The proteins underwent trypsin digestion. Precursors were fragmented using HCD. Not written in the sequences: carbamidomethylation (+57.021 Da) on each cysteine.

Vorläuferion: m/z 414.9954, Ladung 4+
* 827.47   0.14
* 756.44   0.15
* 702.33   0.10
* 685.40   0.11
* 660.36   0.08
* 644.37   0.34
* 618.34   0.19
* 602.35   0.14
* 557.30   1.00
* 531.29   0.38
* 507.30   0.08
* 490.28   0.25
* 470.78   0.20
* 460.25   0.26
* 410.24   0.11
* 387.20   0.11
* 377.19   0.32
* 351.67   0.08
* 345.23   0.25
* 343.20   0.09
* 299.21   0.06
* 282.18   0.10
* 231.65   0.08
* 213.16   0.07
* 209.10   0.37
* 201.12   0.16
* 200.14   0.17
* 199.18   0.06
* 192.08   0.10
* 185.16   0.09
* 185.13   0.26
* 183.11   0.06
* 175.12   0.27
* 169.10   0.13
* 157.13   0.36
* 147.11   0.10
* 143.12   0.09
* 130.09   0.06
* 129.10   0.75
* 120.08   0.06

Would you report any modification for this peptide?
None to report.

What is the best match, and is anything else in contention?
AHPAIQVLAAKPDAVR, 99%

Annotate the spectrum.
175.12 y1, 345.23 y3, 460.25 y4, 557.30 y5, 685.40 y6, 343.20 y6++, 756.44 y7, 827.47 y8, 470.78 y9++, 209.10 b2, 377.19 b4, 490.28 b5, 618.34 b6, 157.13 AI-CO internal, 169.10 PA internal, 185.13 AI internal, 185.16 VL-CO internal, 200.14 AK internal, 213.16 VL internal, 282.18 PAI internal, 410.24 PAIQ internal

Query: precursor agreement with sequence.
Error +3.2 ppm vs. calculated m/z 414.9941.

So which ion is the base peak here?
The peak at m/z 557.30 comes from y5, that is, the last 5 residues (PDAVR), charge 1+.

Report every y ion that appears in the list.
y1, y3, y4, y5, y6, y7, y8 and y9.